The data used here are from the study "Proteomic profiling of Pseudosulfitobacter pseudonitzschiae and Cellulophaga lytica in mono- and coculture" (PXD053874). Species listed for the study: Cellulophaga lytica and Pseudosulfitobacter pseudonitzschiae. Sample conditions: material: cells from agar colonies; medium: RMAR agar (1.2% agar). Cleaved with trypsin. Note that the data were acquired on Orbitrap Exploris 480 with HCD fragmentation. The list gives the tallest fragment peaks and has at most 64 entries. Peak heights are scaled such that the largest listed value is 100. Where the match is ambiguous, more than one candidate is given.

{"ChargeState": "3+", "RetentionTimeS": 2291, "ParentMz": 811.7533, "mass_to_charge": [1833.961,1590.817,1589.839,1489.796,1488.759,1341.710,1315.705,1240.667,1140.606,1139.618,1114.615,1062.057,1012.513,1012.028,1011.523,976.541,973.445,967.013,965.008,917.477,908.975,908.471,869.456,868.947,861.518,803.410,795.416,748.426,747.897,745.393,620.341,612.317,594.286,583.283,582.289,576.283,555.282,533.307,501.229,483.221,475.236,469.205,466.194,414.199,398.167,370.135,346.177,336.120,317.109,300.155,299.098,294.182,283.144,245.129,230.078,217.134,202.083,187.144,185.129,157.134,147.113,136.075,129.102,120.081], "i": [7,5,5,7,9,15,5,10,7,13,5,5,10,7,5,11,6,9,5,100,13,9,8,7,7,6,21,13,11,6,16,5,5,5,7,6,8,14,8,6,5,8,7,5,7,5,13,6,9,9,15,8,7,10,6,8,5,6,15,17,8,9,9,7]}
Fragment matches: y1 147.11 | y2 294.18 | y5 533.31 | y6 620.34 | y7 748.43 | y8 861.52 | y9 976.54 | y10 1139.62 | y11 1240.67 | y12 1341.71 | y13 1488.76 | y14 1589.84 | y14++ 795.42 | y15++ 868.95 | y16 1833.96 | y16++ 917.48 | y17++ 967.01 | b2 185.13 | b3 300.16 | b4 414.20 | b5 501.23 | y1-H2O 129.10 | y11-NH3++ 612.32 | y16-H2O++ 908.47 | y16-NH3++ 908.98 | b5-H2O 483.22 | b6-H2O 582.29 | b6-NH3 583.28 | a2 157.13 | int NS 202.08 | int PF-CO 217.13 | int DN 230.08 | int PF 245.13 | int DNS-H2O 299.10 | int DNS 317.11 | int PFT 346.18 | imm F 120.08 | imm Y 136.08 | y15++ M+1 869.46
Candidate: LADNSVPFTFTTYDLKSPAAFK
Estimated probability: 99%
PTMs: none
Monoisotopic mass: 2432.2264 Da
Intensity explained: 75%
Backbone bonds with an ion: 18 of 21
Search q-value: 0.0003
Protein: Amidohydrolase (Celly_0272, F0RH69)
Organism: Cellulophaga lytica
Residues whose order the peaks leave open: L1-A2, P18-A20